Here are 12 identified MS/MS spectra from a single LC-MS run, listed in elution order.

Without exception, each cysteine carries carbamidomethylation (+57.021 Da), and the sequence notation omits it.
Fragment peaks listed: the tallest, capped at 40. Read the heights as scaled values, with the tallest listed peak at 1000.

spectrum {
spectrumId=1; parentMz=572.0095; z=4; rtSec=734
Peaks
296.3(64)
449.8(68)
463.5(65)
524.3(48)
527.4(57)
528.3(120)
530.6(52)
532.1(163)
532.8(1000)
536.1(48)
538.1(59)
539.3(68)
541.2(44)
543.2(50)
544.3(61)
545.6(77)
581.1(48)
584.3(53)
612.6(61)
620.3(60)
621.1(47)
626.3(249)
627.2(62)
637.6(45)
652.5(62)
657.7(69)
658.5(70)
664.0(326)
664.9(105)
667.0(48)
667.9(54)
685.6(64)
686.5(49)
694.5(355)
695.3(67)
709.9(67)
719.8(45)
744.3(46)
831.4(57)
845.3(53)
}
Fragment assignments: y(5)+ (584.3) | y(6)+ (744.3) | y(7)+ (845.3) | y(12)++ (694.5) | y(14)++ (831.4) | y(16)+++ (626.3) | y(17)+++ (664.0) | b(3)+ (296.3)
Shortlist: {"TGHISKNCPETSKTCYGCGK": "99%"}
Mods: only the fixed ones
Precursor mass error: +2.4 ppm

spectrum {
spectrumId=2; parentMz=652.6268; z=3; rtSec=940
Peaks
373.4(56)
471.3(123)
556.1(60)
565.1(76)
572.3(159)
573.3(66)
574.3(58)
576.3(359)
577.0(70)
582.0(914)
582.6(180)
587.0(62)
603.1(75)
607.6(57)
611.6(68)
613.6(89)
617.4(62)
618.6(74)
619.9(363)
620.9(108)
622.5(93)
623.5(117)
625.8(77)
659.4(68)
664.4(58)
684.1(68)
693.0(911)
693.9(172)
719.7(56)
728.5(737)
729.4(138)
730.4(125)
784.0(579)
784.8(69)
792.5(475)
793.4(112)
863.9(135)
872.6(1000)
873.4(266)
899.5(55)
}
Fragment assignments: y(8)+ (899.5) | y(12)++ (664.4) | y(13)++ (693.0) | y(14)++ (728.5) | y(15)++ (792.5) | y(16)++ (872.6) | y(16)+++ (582.0) | b(3)+ (373.4) | b(5)+ (572.3) | y(17)+++ or y(11)-H2O++ (619.9) | b(5)+ isotope (573.3)
Shortlist: {"VLCQAGAQQTHENGDDGR": "90%"}
Mods: only the fixed ones
Precursor mass error: +1.7 ppm

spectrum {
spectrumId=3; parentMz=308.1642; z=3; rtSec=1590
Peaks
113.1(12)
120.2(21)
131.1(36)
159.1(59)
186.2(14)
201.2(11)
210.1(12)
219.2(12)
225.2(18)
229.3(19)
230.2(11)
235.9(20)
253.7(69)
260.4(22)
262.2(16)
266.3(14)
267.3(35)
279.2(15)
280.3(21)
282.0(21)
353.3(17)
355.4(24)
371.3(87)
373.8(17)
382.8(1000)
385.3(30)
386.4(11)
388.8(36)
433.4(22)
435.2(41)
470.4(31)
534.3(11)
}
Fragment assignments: y(3)+ (371.3) | y(4)+ (470.4) | y(6)++ (382.8) | y(7)++ (433.4) | b(2)+ (159.1) | b(7)++ (388.8) | y(2)-NH3+ (267.3) | b(4)-H2O+ (435.2) | a(2)+ (131.1) | F immonium (120.2)
Shortlist: {"GTFFVSHK": "99%"}
Mods: none
Precursor mass error: -0.1 ppm

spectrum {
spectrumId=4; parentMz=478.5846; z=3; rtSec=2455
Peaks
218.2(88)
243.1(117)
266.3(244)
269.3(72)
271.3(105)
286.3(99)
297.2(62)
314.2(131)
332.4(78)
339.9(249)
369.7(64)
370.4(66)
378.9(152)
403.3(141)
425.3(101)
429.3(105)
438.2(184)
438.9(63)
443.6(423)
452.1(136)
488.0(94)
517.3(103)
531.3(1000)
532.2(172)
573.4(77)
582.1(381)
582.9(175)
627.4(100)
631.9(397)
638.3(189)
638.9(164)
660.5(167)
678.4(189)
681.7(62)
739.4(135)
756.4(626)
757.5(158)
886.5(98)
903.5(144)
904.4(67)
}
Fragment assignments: y(2)+ (218.2) | y(3)+ (332.4) | y(4)+ (403.3) | y(6)+ (531.3) | y(6)++ (266.3) | y(7)+ (678.4) | y(7)++ (339.9) | y(11)++ (582.1) | y(12)++ (631.9) | y(13)++ (660.5) | b(3)+ (271.3) | b(6)+ (627.4) | b(7)+ (756.4) | b(7)++ (378.9) | b(8)+ (903.5) | b(9)++ (488.0) | y(11)-H2O++ (573.4) | b(7)-NH3+ (739.4) | b(7)-H2O++ (369.7) | a(3)+ (243.1) | y(3)-H2O+ or b(6)++ (314.2) | y(6)+ isotope (532.2) | b(7)+ isotope (757.5) | b(8)+ isotope (904.4)
Shortlist: {"NGVKVEEFAGANAK": "99%"}
Mods: none
Precursor mass error: +0.6 ppm

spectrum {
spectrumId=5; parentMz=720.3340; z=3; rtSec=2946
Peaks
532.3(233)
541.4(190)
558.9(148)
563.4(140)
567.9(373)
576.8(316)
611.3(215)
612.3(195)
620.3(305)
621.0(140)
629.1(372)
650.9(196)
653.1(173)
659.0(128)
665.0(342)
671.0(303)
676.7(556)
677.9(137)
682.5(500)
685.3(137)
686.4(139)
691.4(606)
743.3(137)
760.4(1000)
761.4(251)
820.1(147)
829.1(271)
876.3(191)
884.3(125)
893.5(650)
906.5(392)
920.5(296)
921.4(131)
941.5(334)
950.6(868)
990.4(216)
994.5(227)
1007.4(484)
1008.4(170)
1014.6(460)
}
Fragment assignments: y(6)+ (760.4) | y(7)+ (920.5) | y(8)+ (1007.4) | b(6)+ (563.4) | b(11)+ (994.5) | b(12)++ (541.4) | b(13)++ (576.8) | b(14)++ (620.3) | b(17)++ (829.1) | b(18)++ (893.5) | b(19)++ (950.6) | b(20)++ (1014.6) | y(6)-NH3+ (743.3) | y(8)-NH3+ (990.4) | b(12)-H2O++ (532.3) | b(14)-H2O++ (611.3) | b(17)-H2O++ (820.1) | y(12)++ or b(20)+++ (676.7) | y(17)++ or b(18)-H2O++ (884.3) | y(6)+ isotope (761.4) | y(7)+ isotope (921.4) | y(8)+ isotope (1008.4)
Shortlist: {"AIHAAVTGSGESASCPCENKL": "99%"}
Mods: only the fixed ones
Precursor mass error: +0.9 ppm

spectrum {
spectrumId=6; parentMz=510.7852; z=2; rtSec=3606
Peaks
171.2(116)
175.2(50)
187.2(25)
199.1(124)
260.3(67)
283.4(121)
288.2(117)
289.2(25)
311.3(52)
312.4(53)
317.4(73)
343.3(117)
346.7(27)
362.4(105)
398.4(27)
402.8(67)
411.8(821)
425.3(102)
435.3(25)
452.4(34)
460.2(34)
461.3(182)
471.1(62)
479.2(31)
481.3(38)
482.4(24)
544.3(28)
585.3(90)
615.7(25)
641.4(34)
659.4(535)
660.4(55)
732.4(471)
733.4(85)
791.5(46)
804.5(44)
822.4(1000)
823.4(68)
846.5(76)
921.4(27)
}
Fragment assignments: y(1)+ (175.2) | y(3)+ (425.3) | y(5)+ (659.4) | y(6)+ (822.4) | y(6)++ (411.8) | y(7)++ (461.3) | b(2)+ (199.1) | b(3)+ (362.4) | b(7)+ (846.5) | y(5)-H2O+ (641.4) | y(6)-H2O+ (804.5) | a(2)+ (171.2) | a(4)+ (481.3) | y(5)+ isotope (660.4) | y(6)+ isotope (823.4)
Shortlist: {"VVYFSIHR": "99%"}
Mods: none
Precursor mass error: +0.6 ppm

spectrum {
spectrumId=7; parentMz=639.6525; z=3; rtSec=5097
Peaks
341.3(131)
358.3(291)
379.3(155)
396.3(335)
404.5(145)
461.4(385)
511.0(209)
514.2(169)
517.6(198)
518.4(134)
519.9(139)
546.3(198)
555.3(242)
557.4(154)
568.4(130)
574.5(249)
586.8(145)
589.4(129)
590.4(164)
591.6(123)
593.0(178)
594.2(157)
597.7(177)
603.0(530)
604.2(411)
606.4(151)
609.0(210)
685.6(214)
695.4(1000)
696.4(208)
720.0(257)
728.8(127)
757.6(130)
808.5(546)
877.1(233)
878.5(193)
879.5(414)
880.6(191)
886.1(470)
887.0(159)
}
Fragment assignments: y(5)+ (461.4) | y(7)+ (695.4) | y(8)+ (808.5) | y(9)+ (879.5) | y(10)++ (514.2) | b(9)++ (519.9) | b(13)++ (728.8) | b(17)++ (886.1) | y(6)-H2O+ (606.4) | b(11)-H2O++ (603.0) | b(13)-H2O++ (720.0) | b(17)-H2O++ (877.1) | b(10)++ or y(11)-H2O++ (555.3) | y(7)+ isotope (696.4) | y(9)+ isotope (880.6)
Shortlist: {"EKEATACTFALAYGSAVK": "90%"}
Mods: only the fixed ones
Precursor mass error: +0.4 ppm

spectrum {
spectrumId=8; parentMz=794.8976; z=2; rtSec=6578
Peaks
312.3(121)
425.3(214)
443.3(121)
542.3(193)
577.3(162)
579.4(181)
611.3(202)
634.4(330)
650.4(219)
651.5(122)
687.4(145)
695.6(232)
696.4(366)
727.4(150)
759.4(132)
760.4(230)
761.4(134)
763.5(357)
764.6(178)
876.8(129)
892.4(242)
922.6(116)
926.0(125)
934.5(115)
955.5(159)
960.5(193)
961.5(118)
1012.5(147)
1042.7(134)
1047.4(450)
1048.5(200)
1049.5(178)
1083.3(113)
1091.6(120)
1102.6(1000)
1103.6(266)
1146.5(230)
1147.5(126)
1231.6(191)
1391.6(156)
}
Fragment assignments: y(5)+ (577.3) | y(6)+ (634.4) | y(8)+ (960.5) | y(9)+ (1047.4) | y(10)+ (1146.5) | b(4)+ (443.3) | b(5)+ (542.3) | b(8)+ (955.5) | b(9)+ (1012.5) | b(3)-H2O+ (312.3) | b(4)-H2O+ (425.3) | b(6)-H2O+ (611.3) | y(8)+ isotope (961.5) | y(9)+ isotope (1048.5) | y(10)+ isotope (1147.5)
Shortlist: {"[+42.0106]-SLSIVSYYGSQQSK": "90%"}
Mods: acetylation on the N-terminus
Precursor mass error: +1.6 ppm

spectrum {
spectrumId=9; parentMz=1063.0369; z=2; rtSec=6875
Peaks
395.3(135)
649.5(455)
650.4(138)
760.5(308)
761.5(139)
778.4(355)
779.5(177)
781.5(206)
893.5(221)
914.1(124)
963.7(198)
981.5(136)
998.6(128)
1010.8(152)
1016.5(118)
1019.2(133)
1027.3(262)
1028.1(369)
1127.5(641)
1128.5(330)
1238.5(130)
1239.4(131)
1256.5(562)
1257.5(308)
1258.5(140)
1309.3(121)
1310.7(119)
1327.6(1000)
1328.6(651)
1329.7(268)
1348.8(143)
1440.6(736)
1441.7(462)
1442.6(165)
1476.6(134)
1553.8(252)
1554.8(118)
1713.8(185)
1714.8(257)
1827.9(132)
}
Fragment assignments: y(5)+ (649.5) | y(6)+ (778.4) | y(7)+ (893.5) | y(9)+ (1127.5) | y(10)+ (1256.5) | y(11)+ (1327.6) | y(12)+ (1440.6) | y(13)+ (1553.8) | y(14)+ (1713.8) | y(15)++ (914.1) | y(16)++ (963.7) | b(9)+ (998.6) | b(13)+ (1476.6) | y(10)-H2O+ (1238.5) | b(4)-NH3+ (395.3) | b(7)-NH3+ (781.5) | b(9)-NH3+ (981.5) | y(5)+ isotope (650.4) | y(6)+ isotope (779.5) | y(9)+ isotope (1128.5) | y(10)+ isotope (1257.5) | y(11)+ isotope (1328.6) | y(12)+ isotope (1441.7) | y(13)+ isotope (1554.8)
Shortlist: {"QAVLCILAESFDEPNYKK": "99%"}
Mods: only the fixed ones
Precursor mass error: +1.5 ppm

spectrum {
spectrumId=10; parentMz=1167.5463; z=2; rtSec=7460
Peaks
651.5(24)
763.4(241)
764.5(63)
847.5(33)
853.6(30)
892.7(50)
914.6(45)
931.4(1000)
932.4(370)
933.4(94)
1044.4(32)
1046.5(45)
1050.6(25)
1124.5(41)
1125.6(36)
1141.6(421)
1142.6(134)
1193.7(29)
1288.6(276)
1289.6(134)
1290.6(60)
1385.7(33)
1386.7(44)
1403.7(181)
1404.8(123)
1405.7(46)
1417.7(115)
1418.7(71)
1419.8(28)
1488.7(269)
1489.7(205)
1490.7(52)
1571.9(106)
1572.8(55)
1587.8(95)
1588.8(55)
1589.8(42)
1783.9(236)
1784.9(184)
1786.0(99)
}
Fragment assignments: y(6)+ (763.4) | y(8)+ (931.4) | y(10)+ (1141.6) | y(11)+ (1288.6) | y(12)+ (1417.7) | y(13)+ (1488.7) | y(14)+ (1587.8) | y(16)+ (1783.9) | y(16)++ (892.7) | b(10)+ (1046.5) | b(11)+ (1193.7) | b(13)+ (1403.7) | b(15)+ (1571.9) | y(10)-NH3+ (1124.5) | b(13)-H2O+ (1385.7) | b(13)-NH3+ (1386.7) | y(6)+ isotope (764.5) | y(8)+ isotope (932.4) | y(10)-NH3+ isotope (1125.6) | y(10)+ isotope (1142.6) | y(11)+ isotope (1289.6) | b(13)+ isotope (1404.8) | y(12)+ isotope (1418.7) | y(13)+ isotope (1489.7) | b(15)+ isotope (1572.8) | y(14)+ isotope (1588.8) | y(16)+ isotope (1784.9)
Shortlist: {"CSVGFPVVAEFPIPAPCGCNR": "90%"}
Mods: only the fixed ones
Precursor mass error: +1.1 ppm

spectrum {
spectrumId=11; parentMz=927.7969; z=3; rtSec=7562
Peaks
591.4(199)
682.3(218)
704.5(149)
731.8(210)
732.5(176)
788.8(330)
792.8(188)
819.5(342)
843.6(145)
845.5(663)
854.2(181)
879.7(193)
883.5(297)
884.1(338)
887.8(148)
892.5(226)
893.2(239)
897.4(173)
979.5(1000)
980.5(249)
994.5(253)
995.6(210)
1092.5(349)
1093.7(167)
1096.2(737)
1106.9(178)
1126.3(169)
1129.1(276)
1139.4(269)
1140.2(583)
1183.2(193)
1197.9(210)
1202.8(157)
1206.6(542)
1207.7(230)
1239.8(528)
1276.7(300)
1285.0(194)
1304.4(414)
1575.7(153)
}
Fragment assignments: y(5)+ (591.4) | y(6)+ (704.5) | y(7)+ (819.5) | y(8)+ (979.5) | y(9)+ (1092.5) | y(10)+ (1206.6) | y(22)++ (1285.0) | b(13)++ (731.8) | b(14)+ (1575.7) | b(14)++ (788.8) | b(15)++ (845.5) | b(19)++ (1096.2) | b(20)++ (1139.4) | b(21)++ (1183.2) | b(22)++ (1239.8) | b(23)++ (1304.4) | b(16)-H2O++ (893.2) | y(8)+ isotope (980.5) | y(9)+ isotope (1093.7) | y(10)+ isotope (1207.7)
Shortlist: {"VIEQADLEHLDQALNICDLSSLER": "99%"}
Mods: only the fixed ones
Precursor mass error: +1.4 ppm

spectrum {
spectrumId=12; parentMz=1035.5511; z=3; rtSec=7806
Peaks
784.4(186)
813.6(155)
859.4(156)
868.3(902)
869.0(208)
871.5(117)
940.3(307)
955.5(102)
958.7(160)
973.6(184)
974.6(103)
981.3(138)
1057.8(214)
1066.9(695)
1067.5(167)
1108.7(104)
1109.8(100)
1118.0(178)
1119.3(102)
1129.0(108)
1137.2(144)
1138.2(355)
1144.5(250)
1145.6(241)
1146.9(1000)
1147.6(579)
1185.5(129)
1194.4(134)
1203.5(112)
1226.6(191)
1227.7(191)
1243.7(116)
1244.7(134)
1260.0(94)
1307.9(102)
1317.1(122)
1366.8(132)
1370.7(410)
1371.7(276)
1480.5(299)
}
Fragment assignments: y(8)+ (784.4) | y(9)+ (871.5) | y(10)+ (958.7) | y(11)+ (1144.5) | y(12)+ (1243.7) | y(17)++ (868.3) | y(19)++ (940.3) | y(22)++ (1066.9) | y(23)++ (1146.9) | y(24)++ (1203.5) | y(25)++ (1260.0) | b(8)+ (813.6) | b(9)+ (973.6) | b(12)+ (1226.6) | b(14)+ (1370.7) | b(22)++ (1118.0) | b(26)++ (1317.1) | b(9)-H2O+ (955.5) | b(22)-H2O++ (1108.7) | b(9)+ isotope (974.6) | b(14)+ isotope (1371.7)
Shortlist: {"EGSSLLLLCPGVGSPPPTVVWSSPDVVGAVK": "90%"}
Mods: only the fixed ones
Precursor mass error: +1.6 ppm

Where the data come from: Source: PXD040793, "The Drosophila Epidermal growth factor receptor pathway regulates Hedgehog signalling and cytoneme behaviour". Organism of origin: Drosophila melanogaster. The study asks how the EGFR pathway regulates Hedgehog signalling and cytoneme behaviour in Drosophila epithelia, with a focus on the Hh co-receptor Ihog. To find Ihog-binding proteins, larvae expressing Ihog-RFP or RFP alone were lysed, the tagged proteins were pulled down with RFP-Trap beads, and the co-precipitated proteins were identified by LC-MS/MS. Sample conditions: material: whole larvae; genotype: act-Gal4, Gal80ts > UAS-Ihog-RFP; treatment: RFP-Trap pull-down of Ihog-RFP; time: 18 h transgene expression; extract: RFP-Trap immunoprecipitate. Proteins were cut into peptides with trypsin. The instrument in this experiment was LTQ Orbitrap Velos; ions were fragmented by CID. Expect fragment mass errors of up to 0.5 m/z.